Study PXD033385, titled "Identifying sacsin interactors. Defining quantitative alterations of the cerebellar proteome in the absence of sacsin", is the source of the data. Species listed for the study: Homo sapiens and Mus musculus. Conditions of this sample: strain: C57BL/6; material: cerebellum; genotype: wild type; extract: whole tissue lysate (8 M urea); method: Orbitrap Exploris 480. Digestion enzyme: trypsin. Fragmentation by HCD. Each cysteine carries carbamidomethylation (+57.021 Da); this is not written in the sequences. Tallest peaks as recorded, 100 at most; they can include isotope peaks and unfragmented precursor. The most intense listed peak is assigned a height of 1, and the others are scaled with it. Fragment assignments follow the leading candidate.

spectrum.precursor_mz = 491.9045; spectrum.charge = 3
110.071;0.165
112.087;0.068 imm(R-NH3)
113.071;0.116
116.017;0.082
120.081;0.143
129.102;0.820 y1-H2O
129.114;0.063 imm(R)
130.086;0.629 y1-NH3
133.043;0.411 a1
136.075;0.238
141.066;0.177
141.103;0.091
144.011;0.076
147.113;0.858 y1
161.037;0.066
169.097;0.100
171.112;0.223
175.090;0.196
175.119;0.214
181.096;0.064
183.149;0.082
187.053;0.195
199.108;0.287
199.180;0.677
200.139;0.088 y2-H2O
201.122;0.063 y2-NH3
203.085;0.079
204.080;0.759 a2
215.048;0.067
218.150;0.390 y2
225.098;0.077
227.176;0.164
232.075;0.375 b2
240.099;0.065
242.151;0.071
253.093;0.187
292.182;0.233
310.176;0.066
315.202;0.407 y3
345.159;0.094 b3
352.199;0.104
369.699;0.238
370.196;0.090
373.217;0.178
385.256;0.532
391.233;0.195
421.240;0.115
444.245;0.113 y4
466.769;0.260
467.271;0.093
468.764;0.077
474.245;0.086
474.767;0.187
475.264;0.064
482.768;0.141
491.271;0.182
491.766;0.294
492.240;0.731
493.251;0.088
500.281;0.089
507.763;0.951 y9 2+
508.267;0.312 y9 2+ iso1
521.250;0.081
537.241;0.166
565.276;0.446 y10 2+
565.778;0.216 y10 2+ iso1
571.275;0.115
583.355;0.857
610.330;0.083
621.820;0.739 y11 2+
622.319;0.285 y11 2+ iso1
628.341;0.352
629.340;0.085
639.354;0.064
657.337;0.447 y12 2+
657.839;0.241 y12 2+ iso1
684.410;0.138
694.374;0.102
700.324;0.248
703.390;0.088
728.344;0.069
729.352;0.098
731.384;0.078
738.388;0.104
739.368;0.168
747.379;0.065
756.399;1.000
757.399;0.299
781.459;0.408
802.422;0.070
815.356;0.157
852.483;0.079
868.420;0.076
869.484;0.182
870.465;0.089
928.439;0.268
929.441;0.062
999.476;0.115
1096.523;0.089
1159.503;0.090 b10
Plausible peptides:
1) CALDLRDGEEPAK - 99%
Modifications: only the fixed ones | Molecular formula: C60H100N18O23S | Monoisotopic mass: 1472.6929 Da | Precursor error: -0.9 ppm | Bond coverage: 8 of 12 | Protein match: Arylsulfatase B (Arsb, P50429) | Location: 193-205 | Species: Mus musculus | Precursor neutral mass: 1472.692 Da | Order taken from the database: L5-E9
Likely co-fragmented peptide: IIQQDPLR (2+, m/z 491.79): y1 = 175.119, b2 = 227.176, y3 = 385.256, y4 = 500.281, y5 = 628.341, y6 = 756.399, y7 = 869.484